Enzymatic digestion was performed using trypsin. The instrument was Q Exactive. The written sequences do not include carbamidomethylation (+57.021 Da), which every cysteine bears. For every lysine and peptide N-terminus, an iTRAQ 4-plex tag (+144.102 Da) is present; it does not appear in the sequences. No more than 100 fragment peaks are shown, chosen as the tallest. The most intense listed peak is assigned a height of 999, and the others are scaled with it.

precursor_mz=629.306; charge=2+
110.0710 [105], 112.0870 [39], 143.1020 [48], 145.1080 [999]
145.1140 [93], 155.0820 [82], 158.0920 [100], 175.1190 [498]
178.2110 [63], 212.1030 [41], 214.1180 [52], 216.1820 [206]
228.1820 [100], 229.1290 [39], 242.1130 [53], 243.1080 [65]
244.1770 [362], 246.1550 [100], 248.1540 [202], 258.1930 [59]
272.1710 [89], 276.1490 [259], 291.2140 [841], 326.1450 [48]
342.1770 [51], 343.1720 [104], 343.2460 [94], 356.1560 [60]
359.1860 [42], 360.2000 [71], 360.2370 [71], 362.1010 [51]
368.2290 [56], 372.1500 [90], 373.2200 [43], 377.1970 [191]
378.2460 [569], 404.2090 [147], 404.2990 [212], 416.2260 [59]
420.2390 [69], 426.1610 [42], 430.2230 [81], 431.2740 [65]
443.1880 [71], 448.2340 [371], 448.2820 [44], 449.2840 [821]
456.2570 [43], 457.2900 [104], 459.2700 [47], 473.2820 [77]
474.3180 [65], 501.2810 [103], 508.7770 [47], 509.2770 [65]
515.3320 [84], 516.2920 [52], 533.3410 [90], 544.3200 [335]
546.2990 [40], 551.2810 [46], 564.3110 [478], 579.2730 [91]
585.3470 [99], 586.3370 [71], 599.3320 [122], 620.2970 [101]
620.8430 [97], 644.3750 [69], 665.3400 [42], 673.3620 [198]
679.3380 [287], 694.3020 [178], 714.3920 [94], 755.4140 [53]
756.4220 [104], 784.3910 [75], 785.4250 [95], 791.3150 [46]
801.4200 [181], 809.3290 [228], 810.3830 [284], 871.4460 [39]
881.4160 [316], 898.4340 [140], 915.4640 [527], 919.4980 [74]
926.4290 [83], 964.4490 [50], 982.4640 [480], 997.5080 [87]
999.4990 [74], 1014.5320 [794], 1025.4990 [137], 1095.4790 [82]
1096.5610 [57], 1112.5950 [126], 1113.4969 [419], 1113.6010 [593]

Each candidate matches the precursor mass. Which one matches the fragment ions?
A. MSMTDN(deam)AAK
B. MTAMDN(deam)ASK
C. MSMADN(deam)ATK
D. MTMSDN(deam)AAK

Option: B; peptide: MTAMDN(deam)ASK. Compare the matched b and y ions: 3 for A, 14 for B, 3 for C and 5 for D.

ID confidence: almost certain
Matched peaks:
- 291.2140: y1
- 378.2460: y2
- 449.2840: y3
- 564.3110: y4
- 679.3380: y5
- 810.3830: y6
- 881.4160: y7
- 982.4640: y8
- 276.1490: b1
- 377.1970: b2
- 448.2340: b3
- 579.2730: b4
- 694.3020: b5
- 809.3290: b6
- 360.2370: y2-H2O
- 431.2740: y3-H2O
- 546.2990: y4-H2O
- 964.4490: y8-H2O
- 359.1860: b2-H2O
- 430.2230: b3-H2O
- 791.3150: b6-H2O
- 248.1540: a1
- 420.2390: a3
- 551.2810: a4
- 620.2970: p-H2O(2+)
- 362.1010: int(MDN(deam))
- 145.1080: whole tag